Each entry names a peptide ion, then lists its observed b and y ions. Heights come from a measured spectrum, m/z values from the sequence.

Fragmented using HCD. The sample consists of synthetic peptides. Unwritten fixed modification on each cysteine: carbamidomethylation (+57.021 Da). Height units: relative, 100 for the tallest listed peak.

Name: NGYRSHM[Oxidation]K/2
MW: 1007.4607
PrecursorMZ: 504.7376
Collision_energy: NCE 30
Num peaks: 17
147.113 58 y1
172.072 11 b2
294.148 49 y2
335.135 5 b3
358.167 45 b6^2
419.205 4 y6^2
431.207 5 y3
431.685 63 b7^2
447.716 17 y7^2
491.236 9 b4
518.239 6 y4
578.268 9 b5
674.340 7 y5
715.327 100 b6
837.404 6 y6
862.362 20 b7
894.425 6 y7

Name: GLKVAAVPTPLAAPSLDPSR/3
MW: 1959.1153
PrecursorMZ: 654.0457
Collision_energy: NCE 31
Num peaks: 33
171.113 8 b2
175.119 6 y1
299.208 3 b3
320.213 1 b7^2
359.204 51 y3
368.739 2 b8^2
386.203 35 y7^2
398.276 5 b4
419.263 4 b9^2
421.722 5 y8^2
467.790 4 b10^2
469.313 18 b5
474.231 5 y4
524.332 3 b11^2
540.350 14 b6
559.850 3 b12^2
562.309 15 y11^2
587.315 7 y5
639.419 44 b7
661.359 1 y13^2
674.347 11 y6
736.472 2 b8
771.400 100 y7
837.519 18 b9
842.437 23 y8
895.512 4 y18^2
913.474 23 y9
1026.558 5 y10
1047.656 1 b11
1118.693 2 b12
1123.611 11 y11
1189.730 4 b13
1224.658 1 y12

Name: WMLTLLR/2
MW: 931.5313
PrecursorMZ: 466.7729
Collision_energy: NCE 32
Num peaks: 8
175.119 12 y1
288.203 5 y2
318.127 11 b2
401.287 7 y3
431.211 1 b3
502.335 37 y4
615.419 100 y5
746.459 59 y6

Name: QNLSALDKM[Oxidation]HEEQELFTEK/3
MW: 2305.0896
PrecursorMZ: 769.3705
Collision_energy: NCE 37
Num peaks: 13
147.113 68 y1
243.109 78 b2
276.155 38 y2
356.193 20 b3
377.203 100 y3
524.271 61 y4
637.356 33 y5
645.304 25 y10^2
742.373 8 b7
894.457 9 y7
1023.499 28 y8
1152.542 27 y9
1289.601 43 y10

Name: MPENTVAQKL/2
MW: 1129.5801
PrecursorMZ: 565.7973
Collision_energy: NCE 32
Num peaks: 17
132.102 17 y1
229.101 5 b2
260.197 31 y2
358.143 11 b3
388.255 5 y3
459.293 19 y4
472.186 4 b4
500.277 100 y9^2
558.361 8 y5
573.234 8 b5
659.409 7 y6
672.302 7 b6
743.339 7 b7
773.452 17 y7
871.398 8 b8
902.494 18 y8
999.547 35 y9